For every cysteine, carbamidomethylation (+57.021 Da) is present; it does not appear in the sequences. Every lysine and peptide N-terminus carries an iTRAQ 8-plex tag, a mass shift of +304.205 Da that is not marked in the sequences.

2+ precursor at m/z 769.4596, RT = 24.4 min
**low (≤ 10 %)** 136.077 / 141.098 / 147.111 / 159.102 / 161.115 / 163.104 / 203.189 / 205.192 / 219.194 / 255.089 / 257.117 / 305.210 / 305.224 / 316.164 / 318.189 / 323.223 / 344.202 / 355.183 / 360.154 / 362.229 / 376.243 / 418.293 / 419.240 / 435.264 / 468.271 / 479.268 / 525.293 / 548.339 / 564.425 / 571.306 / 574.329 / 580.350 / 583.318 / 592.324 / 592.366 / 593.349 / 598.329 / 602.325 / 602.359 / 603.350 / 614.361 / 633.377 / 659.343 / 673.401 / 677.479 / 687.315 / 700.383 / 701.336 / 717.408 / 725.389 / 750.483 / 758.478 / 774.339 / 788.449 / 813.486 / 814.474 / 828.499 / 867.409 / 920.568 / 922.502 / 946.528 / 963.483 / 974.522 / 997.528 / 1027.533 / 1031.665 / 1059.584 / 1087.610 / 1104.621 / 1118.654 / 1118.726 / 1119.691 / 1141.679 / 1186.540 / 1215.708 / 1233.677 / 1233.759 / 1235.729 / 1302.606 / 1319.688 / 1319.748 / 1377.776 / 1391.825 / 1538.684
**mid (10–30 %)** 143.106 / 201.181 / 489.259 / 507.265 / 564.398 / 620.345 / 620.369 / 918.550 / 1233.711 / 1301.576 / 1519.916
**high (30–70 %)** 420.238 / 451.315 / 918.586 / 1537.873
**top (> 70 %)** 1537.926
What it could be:
#1 DSIPAWIK 99%
Modifications: only the fixed ones; Monoisotopic mass: 1536.9125 Da; Precursor mass error: -5.1 ppm; Explained intensity: 40%; Bond coverage: 7 of 7; Order taken from the database: none
Marked peaks: 451.315 y1; 564.398 y2; 750.483 y3; 918.586 y5; 1031.665 y6; 420.238 b1; 507.265 b2; 620.345 b3; 717.408 b4; 788.449 b5; 974.522 b6; 1087.610 b7; 489.259 b2-H2O; 479.268 a2; 592.366 a3; 946.528 a6; 1537.926 p; 305.210 tag ion

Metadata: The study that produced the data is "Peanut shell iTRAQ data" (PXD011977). organism=Arachis hypogaea. Sample conditions: run type: fraction series; material: shell; extract: high-pH reversed-phase peptide fraction; itraq channels: mixed treatment conditions. The sample was digested using trypsin. Acquired on TripleTOF 5600.